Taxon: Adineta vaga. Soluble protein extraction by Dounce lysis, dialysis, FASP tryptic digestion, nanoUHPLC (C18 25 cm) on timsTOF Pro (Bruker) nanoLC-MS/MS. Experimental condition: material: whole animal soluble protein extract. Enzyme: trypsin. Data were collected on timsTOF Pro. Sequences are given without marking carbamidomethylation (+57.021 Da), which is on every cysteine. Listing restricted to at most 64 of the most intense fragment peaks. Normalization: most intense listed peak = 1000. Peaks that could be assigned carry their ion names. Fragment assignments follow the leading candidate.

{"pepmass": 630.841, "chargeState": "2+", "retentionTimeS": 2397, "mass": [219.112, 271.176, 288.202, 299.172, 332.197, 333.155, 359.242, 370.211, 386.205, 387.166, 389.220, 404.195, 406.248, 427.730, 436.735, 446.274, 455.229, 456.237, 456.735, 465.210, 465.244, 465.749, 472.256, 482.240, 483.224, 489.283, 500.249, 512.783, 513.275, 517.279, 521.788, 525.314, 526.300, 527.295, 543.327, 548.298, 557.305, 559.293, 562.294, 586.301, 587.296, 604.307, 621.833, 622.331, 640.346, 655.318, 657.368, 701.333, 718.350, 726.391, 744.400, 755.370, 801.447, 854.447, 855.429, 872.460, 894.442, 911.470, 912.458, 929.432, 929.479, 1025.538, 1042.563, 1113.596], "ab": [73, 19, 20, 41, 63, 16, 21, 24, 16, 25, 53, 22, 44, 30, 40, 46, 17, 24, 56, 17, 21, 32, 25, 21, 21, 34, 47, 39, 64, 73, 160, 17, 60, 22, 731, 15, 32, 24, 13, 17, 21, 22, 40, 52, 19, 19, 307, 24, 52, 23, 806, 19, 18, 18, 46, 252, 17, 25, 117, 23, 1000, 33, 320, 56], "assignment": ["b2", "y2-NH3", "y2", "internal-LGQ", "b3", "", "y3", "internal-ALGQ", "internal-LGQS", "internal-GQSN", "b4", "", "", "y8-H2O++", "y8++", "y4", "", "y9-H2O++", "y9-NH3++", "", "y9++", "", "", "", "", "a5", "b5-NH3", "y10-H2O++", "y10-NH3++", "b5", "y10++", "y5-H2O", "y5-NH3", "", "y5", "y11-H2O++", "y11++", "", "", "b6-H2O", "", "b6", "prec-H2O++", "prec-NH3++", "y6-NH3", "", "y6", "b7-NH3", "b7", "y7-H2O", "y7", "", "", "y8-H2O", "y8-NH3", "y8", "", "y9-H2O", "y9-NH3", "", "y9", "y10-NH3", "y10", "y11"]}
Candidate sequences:
* FALGQSNPSALR (confidence 99%)
PTMs: none | Chemical formula: C55H89N17O17 | Monoisotopic mass: 1259.6622 Da | Share of listed intensity explained: 93% | Backbone bonds with an ion: 10 of 11 | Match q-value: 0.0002 | Observed mass: 1259.667 Da | Order not fixed by the main ion series: L11-R12